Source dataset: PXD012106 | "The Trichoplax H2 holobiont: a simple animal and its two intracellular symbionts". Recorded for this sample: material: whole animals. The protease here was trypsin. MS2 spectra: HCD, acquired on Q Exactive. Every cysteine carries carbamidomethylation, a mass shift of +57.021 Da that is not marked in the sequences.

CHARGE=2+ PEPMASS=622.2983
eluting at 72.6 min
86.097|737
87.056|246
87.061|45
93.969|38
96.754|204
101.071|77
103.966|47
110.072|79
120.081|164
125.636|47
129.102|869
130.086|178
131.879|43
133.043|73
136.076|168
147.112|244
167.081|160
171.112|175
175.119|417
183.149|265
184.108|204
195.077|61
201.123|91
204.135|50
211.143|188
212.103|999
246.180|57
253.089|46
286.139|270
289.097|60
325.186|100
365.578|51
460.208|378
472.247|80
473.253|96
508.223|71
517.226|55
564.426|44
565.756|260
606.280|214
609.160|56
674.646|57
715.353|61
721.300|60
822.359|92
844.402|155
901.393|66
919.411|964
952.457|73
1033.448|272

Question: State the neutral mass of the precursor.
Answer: By the relation M = (m/z − 1.00728) × 2, M is 1242.582 Da.

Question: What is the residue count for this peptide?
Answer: Length: 12 residues.

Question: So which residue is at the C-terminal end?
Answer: Arginine, R.

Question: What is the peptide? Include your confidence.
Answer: IPNPTDGTTGDR (prob. 99%)

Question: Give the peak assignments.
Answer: 86.097 imm(L/I), 87.056 imm(N), 175.119 y1, 183.149 a2, 184.108 int. PN-CO, 211.143 b2, 212.103 int. PN, 325.186 b3, 460.208 y9^2, 508.223 y10-H2O^2, 517.226 y10^2, 565.756 y11^2, 606.280 y6, 721.300 y7, 822.359 y8, 901.393 y9-H2O, 919.411 y9, 1033.448 y10